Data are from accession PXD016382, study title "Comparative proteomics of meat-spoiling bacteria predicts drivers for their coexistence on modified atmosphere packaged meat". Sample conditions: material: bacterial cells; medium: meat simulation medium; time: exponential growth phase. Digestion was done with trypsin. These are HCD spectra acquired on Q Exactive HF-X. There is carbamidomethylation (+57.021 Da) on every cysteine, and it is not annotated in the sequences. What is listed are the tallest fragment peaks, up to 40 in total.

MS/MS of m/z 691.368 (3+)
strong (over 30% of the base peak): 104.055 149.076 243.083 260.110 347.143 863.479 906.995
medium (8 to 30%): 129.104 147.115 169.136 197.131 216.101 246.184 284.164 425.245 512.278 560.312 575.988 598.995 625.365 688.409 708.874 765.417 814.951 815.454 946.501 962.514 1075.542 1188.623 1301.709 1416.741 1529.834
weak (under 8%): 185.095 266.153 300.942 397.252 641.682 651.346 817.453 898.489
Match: MQSPVLDLLEEEKGEQVK (very strong)
Mods: none
Molecular formula: C89H150N22O32S
Monoisotopic mass: 2071.0507 Da
Bonds covered: 14 of 17
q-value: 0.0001
Protein's organism: Carnobacterium divergens
Order not fixed by the main ion series: M1-Q2, G14-Q16
Peaks accounted for:
m/z 104.06: immonium M
m/z 129.10: y1-H2O
m/z 147.12: y1
m/z 169.14: int. PV-CO
m/z 185.10: int. SP
m/z 197.13: int. PV
m/z 216.10: int. QS
m/z 243.08: b2-NH3
m/z 246.18: y2
m/z 260.11: b2
m/z 266.15: int. SPV-H2O
m/z 284.16: int. SPV
m/z 347.14: b3
m/z 397.25: int. SPVL
m/z 425.25: int. PVLD
m/z 560.31: y5
m/z 575.99: y15+++
m/z 688.41: y6
m/z 708.87: y12++
m/z 765.42: y13++
m/z 814.95: y14++
m/z 815.45: y14++ 13C
m/z 817.45: y7
m/z 863.48: y15++
m/z 898.49: y16-NH3++
m/z 907.00: y16++
m/z 946.50: y8
m/z 962.51: y17-NH3++
m/z 1075.54: y9
m/z 1188.62: y10
m/z 1301.71: y11
m/z 1416.74: y12
m/z 1529.83: y13